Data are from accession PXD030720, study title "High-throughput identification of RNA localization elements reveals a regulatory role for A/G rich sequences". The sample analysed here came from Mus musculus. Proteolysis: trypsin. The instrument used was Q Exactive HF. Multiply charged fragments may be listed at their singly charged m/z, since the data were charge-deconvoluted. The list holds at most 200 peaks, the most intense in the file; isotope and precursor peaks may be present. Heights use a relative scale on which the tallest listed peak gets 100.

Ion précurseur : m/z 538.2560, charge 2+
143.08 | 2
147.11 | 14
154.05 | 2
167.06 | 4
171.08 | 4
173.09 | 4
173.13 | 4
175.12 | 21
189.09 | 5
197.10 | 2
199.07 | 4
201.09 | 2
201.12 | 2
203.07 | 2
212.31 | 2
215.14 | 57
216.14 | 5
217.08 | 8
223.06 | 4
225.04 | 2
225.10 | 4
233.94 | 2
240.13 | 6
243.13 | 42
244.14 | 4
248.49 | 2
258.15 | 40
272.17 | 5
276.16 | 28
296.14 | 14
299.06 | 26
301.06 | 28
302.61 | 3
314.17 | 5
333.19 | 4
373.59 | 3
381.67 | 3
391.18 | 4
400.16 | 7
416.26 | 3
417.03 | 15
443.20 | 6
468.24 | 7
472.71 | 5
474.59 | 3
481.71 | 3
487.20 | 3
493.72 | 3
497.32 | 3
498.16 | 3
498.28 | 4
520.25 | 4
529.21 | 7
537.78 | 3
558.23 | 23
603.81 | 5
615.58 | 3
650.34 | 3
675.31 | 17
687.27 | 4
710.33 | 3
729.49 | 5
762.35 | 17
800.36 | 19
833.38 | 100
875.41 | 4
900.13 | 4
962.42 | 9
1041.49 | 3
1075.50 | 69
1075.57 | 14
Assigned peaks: y1 at 147.11 | internal EA-CO at 173.09 | internal SH-CO at 197.10 | internal EA at 201.09 | a2 at 215.14 | a2 iso1 at 216.14 | internal SH at 225.10 | b2 at 243.13 | b2 iso1 at 244.14 | y2-H2O at 258.15 | y2 at 276.16 | internal ASH at 296.14 | b3 at 314.17 | y6^2 at 381.67 | y3 at 391.18 | internal HFD at 400.16 | internal ASHF at 443.20 | y8-H2O^2 at 472.71 | y8^2 at 481.71 | internal SHFD at 487.20 | y5 at 675.31 | y6 at 762.35 | b7 at 800.36 | y7 at 833.38 | y8 at 962.42 | precursor at 1075.50
Peptide: LEASHFDEK 99%
Precursor error: -0.7 ppm | Matched intensity: 64% | Taxon: Mus musculus | Neutral mass: 1074.497 Da